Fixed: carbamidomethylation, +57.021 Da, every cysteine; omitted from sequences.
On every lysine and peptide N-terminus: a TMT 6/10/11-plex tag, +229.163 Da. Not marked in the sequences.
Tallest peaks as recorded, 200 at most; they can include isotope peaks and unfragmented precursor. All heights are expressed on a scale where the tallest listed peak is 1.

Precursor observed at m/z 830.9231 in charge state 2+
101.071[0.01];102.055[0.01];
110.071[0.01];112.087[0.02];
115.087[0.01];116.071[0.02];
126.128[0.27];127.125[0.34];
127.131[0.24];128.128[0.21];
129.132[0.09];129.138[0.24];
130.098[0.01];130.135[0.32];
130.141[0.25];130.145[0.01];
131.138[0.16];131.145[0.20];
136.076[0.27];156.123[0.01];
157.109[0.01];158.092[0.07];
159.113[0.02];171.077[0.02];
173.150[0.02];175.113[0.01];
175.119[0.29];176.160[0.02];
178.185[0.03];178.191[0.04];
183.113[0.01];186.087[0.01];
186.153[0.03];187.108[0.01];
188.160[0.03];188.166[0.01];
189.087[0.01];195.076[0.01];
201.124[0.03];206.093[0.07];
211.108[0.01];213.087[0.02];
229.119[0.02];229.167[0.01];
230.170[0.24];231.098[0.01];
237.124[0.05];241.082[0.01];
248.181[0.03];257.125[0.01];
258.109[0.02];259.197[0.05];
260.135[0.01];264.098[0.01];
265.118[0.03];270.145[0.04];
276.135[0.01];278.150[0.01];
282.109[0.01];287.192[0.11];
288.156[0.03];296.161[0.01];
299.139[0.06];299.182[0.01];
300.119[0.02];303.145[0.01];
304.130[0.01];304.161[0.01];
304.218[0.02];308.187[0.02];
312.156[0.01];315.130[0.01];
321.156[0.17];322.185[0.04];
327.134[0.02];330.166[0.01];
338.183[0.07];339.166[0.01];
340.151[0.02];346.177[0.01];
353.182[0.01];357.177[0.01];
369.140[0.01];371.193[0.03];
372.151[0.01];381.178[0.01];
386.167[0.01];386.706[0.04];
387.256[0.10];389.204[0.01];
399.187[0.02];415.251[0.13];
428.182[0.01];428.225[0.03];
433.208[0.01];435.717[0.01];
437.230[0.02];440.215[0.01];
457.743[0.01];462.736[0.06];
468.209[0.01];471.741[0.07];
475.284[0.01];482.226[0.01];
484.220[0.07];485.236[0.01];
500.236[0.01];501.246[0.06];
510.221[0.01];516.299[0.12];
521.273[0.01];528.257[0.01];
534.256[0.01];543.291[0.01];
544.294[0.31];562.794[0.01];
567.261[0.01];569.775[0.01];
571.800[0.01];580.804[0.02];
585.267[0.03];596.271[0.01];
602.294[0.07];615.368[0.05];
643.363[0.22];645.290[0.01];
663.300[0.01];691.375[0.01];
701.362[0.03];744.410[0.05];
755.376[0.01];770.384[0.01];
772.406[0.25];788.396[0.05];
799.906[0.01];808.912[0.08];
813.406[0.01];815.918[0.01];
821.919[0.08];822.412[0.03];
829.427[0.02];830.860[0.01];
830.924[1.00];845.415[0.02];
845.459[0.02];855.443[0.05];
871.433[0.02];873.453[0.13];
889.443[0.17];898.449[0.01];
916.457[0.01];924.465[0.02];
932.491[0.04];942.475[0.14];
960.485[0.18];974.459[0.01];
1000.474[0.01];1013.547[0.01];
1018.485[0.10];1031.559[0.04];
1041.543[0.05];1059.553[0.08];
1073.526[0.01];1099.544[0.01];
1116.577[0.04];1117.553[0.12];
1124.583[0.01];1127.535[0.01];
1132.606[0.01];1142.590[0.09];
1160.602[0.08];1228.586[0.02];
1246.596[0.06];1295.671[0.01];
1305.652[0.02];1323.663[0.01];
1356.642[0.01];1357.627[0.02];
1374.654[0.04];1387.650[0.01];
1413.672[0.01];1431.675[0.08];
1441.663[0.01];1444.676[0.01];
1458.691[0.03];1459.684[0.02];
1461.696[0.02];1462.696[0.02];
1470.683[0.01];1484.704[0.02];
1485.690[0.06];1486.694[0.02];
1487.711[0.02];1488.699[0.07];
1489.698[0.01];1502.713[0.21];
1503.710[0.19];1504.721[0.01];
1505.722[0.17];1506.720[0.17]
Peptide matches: {"GQEVETSVTYYR": "99%"}
Formula: C70[13C]4H114N17[15N]O25
Calculated monoisotopic mass: 1659.8307 Da
Error: +0.6 ppm
Share of listed intensity explained: 76%
Cleavages seen: 11 of 11
Species: Homo sapiens
Peak assignments: 175.119 -> y1 | 338.183 -> y2 | 501.246 -> y3 | 602.294 -> y4 | 701.362 -> y5 | 788.396 -> y6 | 889.443 -> y7 | 1018.485 -> y8 | 1117.553 -> y9 | 1246.596 -> y10 | 1374.654 -> y11 | 287.192 -> b1 | 415.251 -> b2 | 544.294 -> b3 | 643.363 -> b4 | 772.406 -> b5 | 873.453 -> b6 | 960.485 -> b7 | 1059.553 -> b8 | 1160.602 -> b9 | 1323.663 -> b10 | 157.109 -> y1-H2O | 158.092 -> y1-NH3 | 321.156 -> y2-NH3 | 484.220 -> y3-NH3 | 585.267 -> y4-NH3 | 770.384 -> y6-H2O | 871.433 -> y7-H2O | 1000.474 -> y8-H2O | 1099.544 -> y9-H2O | 1228.586 -> y10-H2O | 1356.642 -> y11-H2O | 1357.627 -> y11-NH3 | 755.376 -> b5-NH3 | 855.443 -> b6-H2O | 942.475 -> b7-H2O | 1041.543 -> b8-H2O | 1142.590 -> b9-H2O | 1305.652 -> b10-H2O | 259.197 -> a1 | 387.256 -> a2 | 516.299 -> a3 | 615.368 -> a4 | 744.410 -> a5 | 845.459 -> a6 | 932.491 -> a7 | 1031.559 -> a8 | 1132.606 -> a9 | 1295.671 -> a10 | 821.919 -> prec-H2O²⁺ | 830.924 -> prec²⁺ | 159.113 -> internal-SV-CO | 171.077 -> internal-TS-H2O | 183.113 -> internal-VT-H2O | 187.108 -> internal-SV | 189.087 -> internal-TS | 201.124 -> internal-VT | 211.108 -> internal-EV-H2O | 213.087 -> internal-ET-H2O | 229.119 -> internal-EV | 231.098 -> internal-ET | 237.124 -> internal-TY-CO | 258.109 -> internal-QE | 265.118 -> internal-TY | 270.145 -> internal-TSV-H2O | 288.156 -> internal-TSV | 299.139 -> internal-YY-CO | 312.156 -> internal-VET-H2O | 327.134 -> internal-YY | 330.166 -> internal-VET | 339.166 -> internal-QEV-H2O | 357.177 -> internal-QEV | 389.204 -> internal-TSVT | 428.182 -> internal-TYY | 101.071 -> Imm-Q | 102.055 -> Imm-E | 112.087 -> Imm-R-NH3 | 136.076 -> Imm-Y | 230.170 -> tag ion | 126.128 -> reporter | 127.125 -> reporter | 127.131 -> reporter | 128.128 -> reporter | 129.132 -> reporter | 129.138 -> reporter | 130.135 -> reporter | 130.141 -> reporter | 130.145 -> reporter | 131.138 -> reporter | 131.145 -> reporter

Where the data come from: The sample analysed here came from Homo sapiens. Digestion of the proteins employed trypsin. Recorded with HCD fragmentation (instrument: Q Exactive).